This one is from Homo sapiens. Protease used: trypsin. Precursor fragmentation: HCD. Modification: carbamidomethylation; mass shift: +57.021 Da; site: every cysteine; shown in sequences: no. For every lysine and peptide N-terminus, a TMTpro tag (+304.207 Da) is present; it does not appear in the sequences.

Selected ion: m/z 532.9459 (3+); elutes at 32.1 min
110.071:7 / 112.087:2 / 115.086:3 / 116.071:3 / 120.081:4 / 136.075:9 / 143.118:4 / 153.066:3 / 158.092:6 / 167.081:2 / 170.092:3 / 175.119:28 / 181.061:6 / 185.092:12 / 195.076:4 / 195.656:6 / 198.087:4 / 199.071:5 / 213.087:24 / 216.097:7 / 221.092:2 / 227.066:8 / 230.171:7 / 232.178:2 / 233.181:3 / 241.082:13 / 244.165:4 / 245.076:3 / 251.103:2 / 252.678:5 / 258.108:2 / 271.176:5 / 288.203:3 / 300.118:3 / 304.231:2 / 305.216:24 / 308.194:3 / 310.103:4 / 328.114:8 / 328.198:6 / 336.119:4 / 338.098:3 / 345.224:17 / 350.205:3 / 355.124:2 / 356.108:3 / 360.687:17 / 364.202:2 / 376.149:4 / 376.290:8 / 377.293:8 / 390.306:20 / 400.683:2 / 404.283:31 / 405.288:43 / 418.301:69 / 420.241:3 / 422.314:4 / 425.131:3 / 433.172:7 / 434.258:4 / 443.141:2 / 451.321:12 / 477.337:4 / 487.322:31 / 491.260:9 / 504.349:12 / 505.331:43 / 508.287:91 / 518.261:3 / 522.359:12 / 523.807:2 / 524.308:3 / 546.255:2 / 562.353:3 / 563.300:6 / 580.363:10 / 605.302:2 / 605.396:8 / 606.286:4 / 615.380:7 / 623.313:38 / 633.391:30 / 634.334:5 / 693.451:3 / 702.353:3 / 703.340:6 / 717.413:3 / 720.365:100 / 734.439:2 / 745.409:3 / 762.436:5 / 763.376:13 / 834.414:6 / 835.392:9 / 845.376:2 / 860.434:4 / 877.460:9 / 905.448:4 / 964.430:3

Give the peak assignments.
y1 at 175.119 | y2 at 288.203 | y3 at 345.224 | y4 at 508.287 | y5 at 623.313 | y6 at 720.365 | y6(2+) at 360.687 | y7 at 835.392 | y8 at 964.430 | b1 at 418.301 | b2 at 505.331 | b3 at 633.391 | b4 at 762.436 | b5 at 877.460 | y1-NH3 at 158.092 | y2-NH3 at 271.176 | y3-NH3 at 328.198 | y4-NH3 at 491.260 | y5-H2O at 605.302 | y5-NH3 at 606.286 | y6-H2O at 702.353 | y6-NH3 at 703.340 | b2-H2O at 487.322 | b3-H2O at 615.380 | b4-NH3 at 745.409 | b5-NH3 at 860.434 | a1 at 390.306 | a2 at 477.337 | a3 at 605.396 | a4 at 734.439 | internal-DP-CO at 185.092 | internal-SQ-H2O at 198.087 | internal-DP at 213.087 | internal-SQ at 216.097 | internal-YG at 221.092 | internal-ED-H2O at 227.066 | internal-ED at 245.076 | internal-QE at 258.108 | internal-DPD at 328.114 | internal-DYG at 336.119 | internal-PDY at 376.149 | internal-PDYG at 433.172 | internal-PDYGI at 546.255 | R-NH3 immonium at 112.087 | Y immonium at 136.075 | whole tag at 305.216

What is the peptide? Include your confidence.
LSQEDPDYGIR (confidence 99%)

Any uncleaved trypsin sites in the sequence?
None.